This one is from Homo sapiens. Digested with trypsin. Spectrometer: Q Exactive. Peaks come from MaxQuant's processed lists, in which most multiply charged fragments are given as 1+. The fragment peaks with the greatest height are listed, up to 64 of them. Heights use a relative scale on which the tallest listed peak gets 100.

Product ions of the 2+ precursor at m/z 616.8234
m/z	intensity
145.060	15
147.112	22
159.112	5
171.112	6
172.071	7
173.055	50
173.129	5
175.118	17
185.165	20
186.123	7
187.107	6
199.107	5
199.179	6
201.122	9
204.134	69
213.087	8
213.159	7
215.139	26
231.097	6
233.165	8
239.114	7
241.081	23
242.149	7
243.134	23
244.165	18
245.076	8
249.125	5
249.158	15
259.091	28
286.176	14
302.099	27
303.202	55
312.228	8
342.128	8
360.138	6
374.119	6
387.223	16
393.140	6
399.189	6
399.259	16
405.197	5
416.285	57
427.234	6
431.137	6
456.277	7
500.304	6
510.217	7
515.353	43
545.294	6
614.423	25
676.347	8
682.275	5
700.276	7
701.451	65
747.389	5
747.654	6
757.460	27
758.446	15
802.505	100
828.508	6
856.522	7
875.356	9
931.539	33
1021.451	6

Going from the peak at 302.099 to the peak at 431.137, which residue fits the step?
Delta = 129.038; match: glutamate (E) (residue mass 129.043).

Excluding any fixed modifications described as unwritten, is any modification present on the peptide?
The answer is no.

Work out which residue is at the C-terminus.
K (lysine).

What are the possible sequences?
GDEETSVVIVGK
Chance of being right: 99%

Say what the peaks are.
145.060 a2, 147.112 y1, 173.055 b2, 185.165 int. VI-CO, 186.123 y2-H2O, 187.107 y2-NH3, 204.134 y2, 213.087 int. ET-H2O, 213.159 int. VI, 231.097 int. ET, 241.081 int. EE-H2O, 245.076 int. DE, 259.091 int. EE, 286.176 y3-NH3, 302.099 b3, 303.202 y3, 312.228 int. VVI, 342.128 int. EET-H2O, 360.138 int. EET, 374.119 int. DEE, 387.223 int. TSVV, 399.259 y4-NH3, 416.285 y4, 431.137 b4, 515.353 y5, 614.423 y6, 700.276 b7-H2O, 701.451 y7, 802.505 y8, 931.539 y9

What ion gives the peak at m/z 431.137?
Identity of m/z 431.137: b4 - the first 4 residues (GDEE), charge 1+.